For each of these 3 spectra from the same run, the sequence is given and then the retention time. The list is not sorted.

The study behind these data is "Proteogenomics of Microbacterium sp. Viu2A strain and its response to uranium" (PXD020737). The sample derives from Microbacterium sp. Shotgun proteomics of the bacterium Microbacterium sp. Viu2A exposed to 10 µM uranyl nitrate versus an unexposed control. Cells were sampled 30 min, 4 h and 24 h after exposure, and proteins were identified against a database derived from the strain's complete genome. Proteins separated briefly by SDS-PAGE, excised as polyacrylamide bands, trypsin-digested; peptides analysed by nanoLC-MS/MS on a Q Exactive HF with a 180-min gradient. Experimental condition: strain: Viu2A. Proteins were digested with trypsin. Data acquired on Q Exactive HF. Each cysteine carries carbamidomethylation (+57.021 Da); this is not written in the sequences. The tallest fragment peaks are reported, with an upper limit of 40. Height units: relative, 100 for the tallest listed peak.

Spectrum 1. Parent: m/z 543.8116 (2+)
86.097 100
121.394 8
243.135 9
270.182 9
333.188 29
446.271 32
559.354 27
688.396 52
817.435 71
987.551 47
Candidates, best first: {"VGIEELLGTR": "99%"}
Peak labels:
86.097	Imm-L/I
243.135	internal IE
270.182	b3
333.188	y3
446.271	y4
559.354	y5
688.396	y6
817.435	y7
987.551	y9
Recorded at 87.7 min

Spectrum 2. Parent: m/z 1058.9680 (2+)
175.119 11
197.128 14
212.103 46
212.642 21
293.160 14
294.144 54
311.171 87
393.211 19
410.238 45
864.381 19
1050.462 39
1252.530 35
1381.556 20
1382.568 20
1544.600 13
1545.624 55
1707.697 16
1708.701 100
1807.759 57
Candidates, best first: {"NPVVYYESDWGSEEWTR": "99%"}
Peak labels:
175.119	y1
197.128	internal PV
212.103	b2
293.160	b3-H2O
294.144	b3-NH3
311.171	b3
393.211	b4-NH3
410.238	b4
864.381	y7
1050.462	y8
1252.530	y10
1381.556	y11
1382.568	y11 M+1
1544.600	y12
1707.697	y13
Recorded at 95.7 min

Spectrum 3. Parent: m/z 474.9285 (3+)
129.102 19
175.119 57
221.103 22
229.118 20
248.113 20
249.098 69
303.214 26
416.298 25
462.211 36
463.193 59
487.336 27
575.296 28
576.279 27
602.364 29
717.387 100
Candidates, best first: {"QHVDLIDDALKR": "99%"}
Peak labels:
175.119	y1
229.118	internal DL
248.113	b2-H2O
249.098	b2-NH3
303.214	y2
416.298	y3
462.211	b4-H2O
463.193	b4-NH3
487.336	y4
575.296	b5-H2O
576.279	b5-NH3
602.364	y5
717.387	y6
Recorded at 57.8 min